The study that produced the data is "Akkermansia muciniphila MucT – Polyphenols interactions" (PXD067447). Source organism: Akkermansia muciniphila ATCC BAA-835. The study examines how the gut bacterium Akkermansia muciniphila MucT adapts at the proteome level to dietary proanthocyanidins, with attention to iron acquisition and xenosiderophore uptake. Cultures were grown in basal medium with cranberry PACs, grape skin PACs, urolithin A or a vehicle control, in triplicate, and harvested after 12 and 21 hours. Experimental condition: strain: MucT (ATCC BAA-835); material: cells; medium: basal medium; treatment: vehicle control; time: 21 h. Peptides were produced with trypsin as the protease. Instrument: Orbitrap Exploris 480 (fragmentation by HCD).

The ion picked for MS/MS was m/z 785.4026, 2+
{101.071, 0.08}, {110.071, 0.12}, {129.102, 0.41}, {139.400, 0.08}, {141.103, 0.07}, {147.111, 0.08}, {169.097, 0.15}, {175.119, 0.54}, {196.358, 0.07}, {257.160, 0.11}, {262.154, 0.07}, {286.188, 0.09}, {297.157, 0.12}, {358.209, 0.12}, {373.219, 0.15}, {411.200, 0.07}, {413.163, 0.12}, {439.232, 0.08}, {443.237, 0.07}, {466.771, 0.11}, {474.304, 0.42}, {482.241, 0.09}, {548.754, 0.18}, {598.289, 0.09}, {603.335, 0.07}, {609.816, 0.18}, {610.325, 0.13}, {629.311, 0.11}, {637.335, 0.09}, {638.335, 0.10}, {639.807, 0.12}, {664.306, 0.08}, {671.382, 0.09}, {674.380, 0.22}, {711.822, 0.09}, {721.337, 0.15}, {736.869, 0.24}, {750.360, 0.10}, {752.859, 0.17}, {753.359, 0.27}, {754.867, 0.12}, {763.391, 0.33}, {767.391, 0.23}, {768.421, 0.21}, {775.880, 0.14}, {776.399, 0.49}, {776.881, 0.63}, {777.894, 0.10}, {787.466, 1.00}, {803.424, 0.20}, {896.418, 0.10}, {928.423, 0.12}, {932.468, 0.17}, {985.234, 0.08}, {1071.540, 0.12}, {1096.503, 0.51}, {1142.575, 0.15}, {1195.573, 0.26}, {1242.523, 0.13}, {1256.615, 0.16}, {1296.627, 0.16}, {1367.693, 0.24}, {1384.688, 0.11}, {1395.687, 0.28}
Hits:
  (+26.02)-AAQNAREEAEVTVR 85%
Mods: an acetaldehyde adduct on the N-terminus | Precursor mass error: -0.0 ppm | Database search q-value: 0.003 | Source protein: Uncharacterized protein (Amuc_1473, B2UL22) | Observed mass: 1568.791 Da | Residues the ladder does not order: none
Explained peaks: immonium Q = 101.071; a2 = 141.103; b2 = 169.097; y1 = 175.119; y2-NH3 = 257.160; b3 = 297.157; y3-NH3 = 358.209; b4 = 411.200; y4 = 474.304; b5 = 482.241; b10(2+) = 548.754; b11(2+) = 598.289; y5 = 603.335; y11(2+) = 637.335; b6 = 638.335; b12-H2O(2+) = 639.807; y6 = 674.380; y13(2+) = 736.869; b7-NH3 = 750.360; b7 = 767.391; parent-H2O(2+) = 776.399; parent-NH3(2+) = 776.881; y7 = 803.424; b8 = 896.418; y8 = 932.468; y9-NH3 = 1071.540; b10 = 1096.503; y10-NH3 = 1142.575; b11 = 1195.573; y11-NH3 = 1256.615; b12 = 1296.627; a13 = 1367.693; y12-NH3 = 1384.688; b13 = 1395.687